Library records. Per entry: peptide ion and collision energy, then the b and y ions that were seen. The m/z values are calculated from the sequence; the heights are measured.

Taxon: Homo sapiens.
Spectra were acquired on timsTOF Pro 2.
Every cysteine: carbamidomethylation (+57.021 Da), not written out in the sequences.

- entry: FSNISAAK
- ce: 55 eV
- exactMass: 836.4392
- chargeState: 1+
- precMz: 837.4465
m/z         Height (%)  assignment
-----------------------------------
289.187     100         y3
349.151     57          b3
376.219     88          y4
462.235     34          b4
489.303     81          y5
549.267     17          b5
603.346     40          y6
620.304     57          b6
690.378     42          y7
691.341     82          b7
$$$$

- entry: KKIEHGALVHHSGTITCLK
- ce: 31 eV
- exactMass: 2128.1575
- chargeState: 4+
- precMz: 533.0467
m/z         Height (%)  assignment
-----------------------------------
370.281     57          b3
420.228     42          y3
439.266     76          b8++
499.324     100         b4
508.763     65          y9++
521.275     52          y4
557.330     65          b10++
636.383     45          b5
747.398     92          y14++
748.410     60          b14++
792.428     42          y7
815.928     41          y15++
855.476     49          b16++
879.460     53          y8
880.449     25          y16++
976.594     60          b9
1016.519    32          y9
1113.653    35          b10
$$$$

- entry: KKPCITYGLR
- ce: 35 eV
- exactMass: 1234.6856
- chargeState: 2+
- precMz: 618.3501
m/z         Height (%)  assignment
-----------------------------------
345.224     52          y3
354.250     49          b3
508.288     57          y4
514.281     48          b4
609.336     32          y5
627.365     69          b5
722.420     71          y6
882.450     24          y7
891.476     52          b7
948.497     47          b8
979.503     100         y8
1061.581    7           b9
1107.598    94          y9
$$$$

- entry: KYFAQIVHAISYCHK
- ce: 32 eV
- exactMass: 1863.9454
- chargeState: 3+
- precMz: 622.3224
m/z         Height (%)  assignment
-----------------------------------
638.330     93          b5
713.867     87          y12++
751.414     52          b6
807.382     75          y6
850.482     73          b7
868.932     100         y14++
878.419     53          y7
1015.478    86          y8
$$$$

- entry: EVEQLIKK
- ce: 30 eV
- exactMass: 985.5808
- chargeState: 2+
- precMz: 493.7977
m/z         Height (%)  assignment
-----------------------------------
275.208     65          y2
388.292     100         y3
501.376     36          y4
629.434     94          y5
758.477     52          y6
857.545     44          y7
$$$$

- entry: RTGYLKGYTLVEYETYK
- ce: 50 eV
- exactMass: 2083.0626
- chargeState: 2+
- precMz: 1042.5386
m/z         Height (%)  assignment
-----------------------------------
540.266     80          y4
703.330     100         y5
719.420     92          b6
832.372     82          y6
931.441     66          y7
1040.552    72          b9
1044.525    52          y8
1153.636    72          b10
1252.705    57          b11
1381.747    85          b12
$$$$

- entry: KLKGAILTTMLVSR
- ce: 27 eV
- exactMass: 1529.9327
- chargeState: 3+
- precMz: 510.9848
m/z         Height (%)  assignment
-----------------------------------
262.151     66          y2
306.216     56          b6++
361.219     66          y3
362.758     48          b7++
413.281     100         b8++
474.303     75          y4
498.340     42          b5
605.344     70          y5
611.424     68          b6
706.392     99          y6
724.508     16          b7
807.439     40          y7
825.556     42          b8
920.523     72          y8
926.603     33          b9
1057.644    47          b10
1170.728    38          b11
$$$$

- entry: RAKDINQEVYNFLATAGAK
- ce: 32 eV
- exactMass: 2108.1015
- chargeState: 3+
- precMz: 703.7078
m/z         Height (%)  assignment
-----------------------------------
447.256     63          y5
478.251     47          b8++
518.293     100         y6
528.280     100         y10++
584.352     58          b5
609.317     40          b10++
631.377     33          y7
666.339     41          b11++
739.873     10          b12++
778.446     74          y8
826.453     82          b7
877.441     58          y16++
892.489     77          y9
955.496     52          b8
1054.564    44          b9
1055.552    83          y10
1154.620    71          y11
1217.627    43          b10
$$$$